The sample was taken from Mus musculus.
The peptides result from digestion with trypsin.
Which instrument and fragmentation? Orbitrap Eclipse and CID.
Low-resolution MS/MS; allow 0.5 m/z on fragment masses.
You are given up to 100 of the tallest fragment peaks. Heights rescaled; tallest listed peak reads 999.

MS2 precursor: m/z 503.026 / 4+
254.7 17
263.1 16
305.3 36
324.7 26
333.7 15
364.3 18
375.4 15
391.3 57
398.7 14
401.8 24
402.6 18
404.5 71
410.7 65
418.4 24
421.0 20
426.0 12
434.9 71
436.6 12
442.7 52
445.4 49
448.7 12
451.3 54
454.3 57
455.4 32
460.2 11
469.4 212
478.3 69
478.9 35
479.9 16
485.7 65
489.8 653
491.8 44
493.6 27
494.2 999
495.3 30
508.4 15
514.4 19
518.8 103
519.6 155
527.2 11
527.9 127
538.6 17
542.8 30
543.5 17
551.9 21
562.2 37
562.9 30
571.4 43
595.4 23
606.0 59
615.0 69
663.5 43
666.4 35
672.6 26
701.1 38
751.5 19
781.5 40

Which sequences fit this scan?
[TMTpro]-LTFDSSFSPNTGK[TMTpro], 99%

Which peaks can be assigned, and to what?
418.4 b1 | 451.3 y1 | 454.3 y6 2+ | 469.4 b6-H2O 2+ | 518.8 y7-H2O 2+ | 519.6 b2 or y7-NH3 2+ | 527.9 y7 2+ | 571.4 y8 2+ | 615.0 y9 2+ | 666.4 b3 | 672.6 y10 2+ | 781.5 b4

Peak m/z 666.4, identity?
Ion: b3. m/z: 666.4. Corresponds to the first 3 residues (LTF), charge 1+.

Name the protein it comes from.
Non-selective voltage-gated ion channel VDAC1 (Vdac1, Q60932), residues 110 to 122.

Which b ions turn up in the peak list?
b1, b3 and b4.